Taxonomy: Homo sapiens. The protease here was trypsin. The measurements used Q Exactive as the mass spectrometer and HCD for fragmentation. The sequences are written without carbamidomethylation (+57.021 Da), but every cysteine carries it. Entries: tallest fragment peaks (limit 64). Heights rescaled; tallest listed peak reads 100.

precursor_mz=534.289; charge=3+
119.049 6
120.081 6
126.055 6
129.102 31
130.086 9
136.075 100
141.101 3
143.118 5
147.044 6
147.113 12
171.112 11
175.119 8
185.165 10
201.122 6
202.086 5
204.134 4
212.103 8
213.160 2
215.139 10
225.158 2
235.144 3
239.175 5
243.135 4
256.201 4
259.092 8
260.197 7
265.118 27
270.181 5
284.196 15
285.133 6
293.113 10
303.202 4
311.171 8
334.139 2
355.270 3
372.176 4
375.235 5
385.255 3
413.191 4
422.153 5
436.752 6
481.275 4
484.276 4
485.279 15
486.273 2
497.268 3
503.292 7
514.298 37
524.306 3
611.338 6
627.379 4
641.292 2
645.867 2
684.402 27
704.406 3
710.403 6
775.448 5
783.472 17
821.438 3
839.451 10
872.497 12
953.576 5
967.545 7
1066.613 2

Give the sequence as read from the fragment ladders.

Precursor record: m/z 534.289 | charge 3+ | neutral mass 1599.845 Da.

y ladder (C-terminus first), start = water + proton (19.018):
y1 147.113: +128.095 = K
y2 260.197: +113.084 = L/I
y4 524.306: +264.109 = a mass that would fit T + Y
y5 611.338: +87.032 = S
y6 710.403: +99.065 = V
y7 839.451: +129.048 = E
y8 967.545: +128.094 = K
y9 1066.613: +99.068 = V
What remains between the final y ion and the whole peptide (MH+)? 534.24 = a gap that this step does not resolve

Stepping through the b ions from the N-terminus, beginning from a proton (1.007):
b2 293.113: +292.106 = a mass that would fit E + Y
b3 422.153: +129.040 = E

Across the two ladders, b 422.153 to the complement of y 1066.613: 113.09 = L/I

Putting the steps together: [292.106 Da]ELVKEVS[264.109 Da]LK. This is not a full sequence. L is written for L/I.

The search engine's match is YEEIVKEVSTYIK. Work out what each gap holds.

292.106 = YE (calculated 292.106)
264.109 = TY (calculated 264.111)
The peptide's calculated mass is 1599.840 Da.

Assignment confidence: near certain
Peak assignments: 129.102 [y1-18], 130.086 [y1-17], 136.075 [imm Y], 147.113 [y1], 260.197 [y2], 265.118 [a2], 293.113 [b2], 372.176 [internal-EEI], 422.153 [b3], 484.276 [y8(2+)], 524.306 [y4], 611.338 [y5], 645.867 [y11-18(2+)], 710.403 [y6], 821.438 [y7-18], 839.451 [y7], 967.545 [y8], 1066.613 [y9]